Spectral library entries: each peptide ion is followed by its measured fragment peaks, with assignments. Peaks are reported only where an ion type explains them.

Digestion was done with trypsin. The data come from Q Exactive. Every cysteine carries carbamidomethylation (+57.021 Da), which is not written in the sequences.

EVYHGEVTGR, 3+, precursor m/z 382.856
> (84.043;22) (immonium E-H2O)
> (102.056;11) (a1)
> (110.072;54) (immonium H)
> (112.087;4) (immonium R-NH3)
> (136.076;33) (immonium Y)
> (141.066;1) (internal-TG-H2O)
> (158.093;15) (y1-NH3)
> (159.077;4) (internal-TG)
> (167.099;2) (y3++)
> (175.119;29) (y1)
> (187.072;3) (internal-GE)
> (195.088;9) (internal-HG)
> (201.124;14) (a2)
> (211.108;6) (b2-H2O)
> (215.114;12) (y2-NH3)
> (216.632;1) (y4++)
> (232.141;37) (y2)
> (273.135;13) (internal-YH-CO)
> (286.141;1) (internal-GEV)
> (301.130;48) (internal-YH)
> (306.120;3) (internal-HGE-H2O)
> (315.179;2) (y3-H2O)
> (316.162;9) (y3-NH3)
> (324.130;8) (internal-HGE)
> (333.188;92) (y3)
> (358.151;8) (internal-YHG)
> (400.198;1) (internal-VYH)
> (414.246;2) (y4-H2O)
> (432.258;29) (y4)
> (459.725;4) (y8++)
> (487.194;10) (internal-YHGE)
> (511.230;29) (b4-H2O)
> (543.289;2) (y5-H2O)
> (561.300;5) (y5)
> (568.252;45) (b5-H2O)
> (586.264;2) (b5)
> (600.311;21) (y6-H2O)
> (618.321;100) (y6)
> (697.294;60) (b6-H2O)
> (737.368;17) (y7-H2O)
> (755.381;67) (y7)
> (796.368;2) (b7-H2O)
Confidence: 0.99

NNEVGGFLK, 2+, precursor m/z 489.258
> (102.055;13) (immonium E)
> (115.051;2) (internal-GG)
> (120.081;58) (immonium F)
> (129.102;46) (y1-H2O)
> (130.087;27) (y1-NH3)
> (147.113;45) (y1)
> (201.099;4) (a2)
> (212.067;31) (b2-NH3)
> (214.119;9) (internal-VGG)
> (216.098;4) (internal-NE-CO)
> (226.082;3) (internal-NE-H2O)
> (229.094;31) (b2)
> (242.186;6) (y2-H2O)
> (244.093;4) (internal-NE)
> (260.197;32) (y2)
> (261.157;2) (y5++)
> (262.119;35) (internal-GGF)
> (325.150;8) (internal-NEV-H2O)
> (330.143;2) (a3)
> (341.109;16) (b3-NH3)
> (343.161;3) (internal-NEV)
> (358.135;15) (b3)
> (361.188;7) (internal-VGGF)
> (375.202;8) (internal-GGFL)
> (407.267;7) (y3)
> (446.274;6) (y4-H2O)
> (464.286;11) (y4)
> (521.309;100) (y5)
> (620.376;43) (y6)
> (731.400;6) (y7-H2O)
> (749.416;16) (y7)
Confidence: 0.99